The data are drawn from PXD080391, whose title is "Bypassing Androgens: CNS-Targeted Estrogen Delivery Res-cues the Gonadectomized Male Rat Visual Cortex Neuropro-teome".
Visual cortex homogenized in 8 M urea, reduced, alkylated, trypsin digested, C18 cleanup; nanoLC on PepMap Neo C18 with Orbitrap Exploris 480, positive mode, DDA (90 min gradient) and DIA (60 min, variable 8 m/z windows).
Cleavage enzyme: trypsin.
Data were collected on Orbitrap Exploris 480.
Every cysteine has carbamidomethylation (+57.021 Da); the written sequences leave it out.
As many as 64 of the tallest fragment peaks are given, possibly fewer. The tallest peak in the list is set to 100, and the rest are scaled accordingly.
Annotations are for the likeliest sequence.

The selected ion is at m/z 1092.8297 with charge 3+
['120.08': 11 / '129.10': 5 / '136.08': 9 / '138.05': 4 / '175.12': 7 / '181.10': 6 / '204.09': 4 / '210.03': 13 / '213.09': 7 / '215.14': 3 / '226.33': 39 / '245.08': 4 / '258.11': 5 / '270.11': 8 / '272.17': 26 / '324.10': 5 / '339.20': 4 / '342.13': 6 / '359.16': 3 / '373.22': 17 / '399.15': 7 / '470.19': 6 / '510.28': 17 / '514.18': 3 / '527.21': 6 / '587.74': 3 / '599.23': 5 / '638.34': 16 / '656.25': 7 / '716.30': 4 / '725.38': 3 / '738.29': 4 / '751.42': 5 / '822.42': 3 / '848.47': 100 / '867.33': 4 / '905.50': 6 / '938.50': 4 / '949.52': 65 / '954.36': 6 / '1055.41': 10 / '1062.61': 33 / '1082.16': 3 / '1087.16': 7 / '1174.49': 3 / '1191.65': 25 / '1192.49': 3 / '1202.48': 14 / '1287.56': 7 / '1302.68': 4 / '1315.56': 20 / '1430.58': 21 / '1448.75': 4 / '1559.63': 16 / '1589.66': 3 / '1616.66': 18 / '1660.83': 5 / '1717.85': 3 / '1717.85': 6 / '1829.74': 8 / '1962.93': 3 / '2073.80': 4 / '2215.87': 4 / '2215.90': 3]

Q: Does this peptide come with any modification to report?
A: No, nothing to report.

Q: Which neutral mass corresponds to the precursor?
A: Neutral mass = 3 × (m/z − 1.00728) = 3275.467 Da.

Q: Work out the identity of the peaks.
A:
- 120.08: imm(F)
- 136.08: imm(Y)
- 175.12: y1
- 213.09: int PD
- 215.14: int IT
- 245.08: int DE
- 258.11: int EQ
- 270.11: int GPD
- 272.17: y2
- 324.10: b2
- 339.20: int PLQ
- 342.13: int PDE
- 373.22: y3
- 399.15: int DEGP
- 470.19: int PDEQ
- 510.28: y4
- 599.23: int PDEQE
- 638.34: y5
- 738.29: b5
- 751.42: y6
- 848.47: y7
- 867.33: b6
- 949.52: y8
- 954.36: b7
- 1055.41: b8
- 1062.61: y9
- 1087.16: precursor-NH3 3+
- 1174.49: a9
- 1191.65: y10
- 1202.48: b9
- 1287.56: a10
- 1302.68: y11-NH3
- 1315.56: b10
- 1430.58: b11
- 1448.75: y12
- 1559.63: b12
- 1616.66: b13
- 1660.83: y14
- 1717.85: y15

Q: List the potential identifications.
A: {"YCEERESTFLDEGPDEQEITPLQHTPR": "firm, 99%"}